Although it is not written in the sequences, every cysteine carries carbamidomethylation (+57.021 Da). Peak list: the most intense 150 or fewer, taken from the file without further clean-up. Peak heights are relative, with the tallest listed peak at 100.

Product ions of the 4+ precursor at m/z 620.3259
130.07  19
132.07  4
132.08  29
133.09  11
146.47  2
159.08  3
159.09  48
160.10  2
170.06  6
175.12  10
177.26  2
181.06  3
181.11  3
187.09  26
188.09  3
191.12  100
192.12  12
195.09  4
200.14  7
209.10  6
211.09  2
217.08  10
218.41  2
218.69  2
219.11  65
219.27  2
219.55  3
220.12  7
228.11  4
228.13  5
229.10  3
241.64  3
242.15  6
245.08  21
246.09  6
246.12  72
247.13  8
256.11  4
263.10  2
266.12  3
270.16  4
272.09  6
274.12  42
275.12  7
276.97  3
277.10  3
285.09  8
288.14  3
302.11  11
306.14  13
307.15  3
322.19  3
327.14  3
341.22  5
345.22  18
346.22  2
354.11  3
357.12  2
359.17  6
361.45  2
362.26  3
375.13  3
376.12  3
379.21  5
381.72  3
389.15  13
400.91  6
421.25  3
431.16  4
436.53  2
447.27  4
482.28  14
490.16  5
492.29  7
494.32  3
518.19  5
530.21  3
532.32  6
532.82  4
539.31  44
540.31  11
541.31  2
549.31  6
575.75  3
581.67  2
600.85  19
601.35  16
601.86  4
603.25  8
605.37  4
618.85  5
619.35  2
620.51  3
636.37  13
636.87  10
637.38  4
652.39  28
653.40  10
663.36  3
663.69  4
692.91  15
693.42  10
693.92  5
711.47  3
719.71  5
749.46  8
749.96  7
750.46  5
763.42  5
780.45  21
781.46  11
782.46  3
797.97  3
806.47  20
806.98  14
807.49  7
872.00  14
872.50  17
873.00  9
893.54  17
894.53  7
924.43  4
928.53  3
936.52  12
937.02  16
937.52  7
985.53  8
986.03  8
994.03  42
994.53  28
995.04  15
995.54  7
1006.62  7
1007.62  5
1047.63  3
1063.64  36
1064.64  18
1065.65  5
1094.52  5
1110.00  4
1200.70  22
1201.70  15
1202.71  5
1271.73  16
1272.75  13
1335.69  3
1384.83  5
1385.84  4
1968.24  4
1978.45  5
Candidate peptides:
#1 FASWDEMNLLAHGLLQLGHGLR (prob. 0.99)
Mods: none
Chemical formula: C112H172N32O30S
Precursor error: +4.3 ppm
Intensity explained: 81%
Bond coverage: 19 of 21
Source protein: Angiopoietin-related protein 4 (Angptl4, Q9Z1P8)
Location: 35-56
Organism: Mus musculus
Precursor neutral mass: 2477.274 Da
Order not shown by the fragments: F1-A2, G20-L21
Ion assignments: 175.12 = y(1)+, 345.22 = y(3)+, 482.28 = y(4)+, 241.64 = y(4)++, 539.31 = y(5)+, 270.16 = y(5)++, 652.39 = y(6)+, 780.45 = y(7)+, 893.54 = y(8)+, 447.27 = y(8)++, 1006.62 = y(9)+, 1063.64 = y(10)+, 532.32 = y(10)++, 1200.70 = y(11)+, 600.85 = y(11)++, 400.91 = y(11)+++, 1271.73 = y(12)+, 636.37 = y(12)++, 1384.83 = y(13)+, 692.91 = y(13)++, 749.46 = y(14)++, 806.47 = y(15)++, 872.00 = y(16)++, 581.67 = y(16)+++, 936.52 = y(17)++, 994.03 = y(18)++, 219.11 = b(2)+, 306.14 = b(3)+, 763.42 = y(7)-NH3+, 797.97 = y(15)-NH3++, 985.53 = y(18)-NH3++, 288.14 = b(3)-H2O+, 191.12 = a(2)+, 159.08 = int. AS, 181.11 = int. AH-CO, 195.09 = int. HG, 200.14 = int. NL-CO, 209.10 = int. AH, 217.08 = int. DE-CO, 228.13 = int. NL, 242.15 = int. LQ, 245.08 = int. DE, 246.09 = int. MN, 246.12 = int. SW-CO, 256.11 = int. SW-H2O, 266.12 = int. AHG, 274.12 = int. SW, 302.11 = int. WD, 322.19 = int. LAH, 341.22 = int. NLL, 357.12 = int. EMN-H2O, 359.17 = int. MNL, 375.13 = int. EMN, 376.12 = int. DEM, 379.21 = int. LAHG, 389.15 = int. SWD, 421.25 = int. HGLL, 431.16 = int. WDE, 490.16 = int. DEMN, 518.19 = int. SWDE, 159.09 = imm(W), 160.10 = imm(W) iso1, 192.12 = a(2)+ iso1, 220.12 = b(2)+ iso1, 247.13 = int. SW-CO iso1, 275.12 = int. SW iso1, 307.15 = b(3)+ iso1, 532.82 = y(10)++ iso1, 540.31 = y(5)+ iso1, 541.31 = y(5)+ iso2, 601.35 = y(11)++ iso1, 601.86 = y(11)++ iso2, 636.87 = y(12)++ iso1, 653.40 = y(6)+ iso1, 693.42 = y(13)++ iso1, 693.92 = y(13)++ iso2, 749.96 = y(14)++ iso1, 750.46 = y(14)++ iso2, 806.98 = y(15)++ iso1, 807.49 = y(15)++ iso2, 872.50 = y(16)++ iso1, 873.00 = y(16)++ iso2, 894.53 = y(8)+ iso1, 937.02 = y(17)++ iso1, 937.52 = y(17)++ iso2, 986.03 = y(18)-NH3++ iso1, 994.53 = y(18)++ iso1, 995.04 = y(18)++ iso2, 995.54 = y(18)++ iso3, 1007.62 = y(9)+ iso1, 1064.64 = y(10)+ iso1, 1065.65 = y(10)+ iso2, 1201.70 = y(11)+ iso1, 1202.71 = y(11)+ iso2

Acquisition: In terms of species, the sample is from Mus musculus. The proteins had been digested by trypsin. Instrument: Q Exactive (fragmentation by HCD).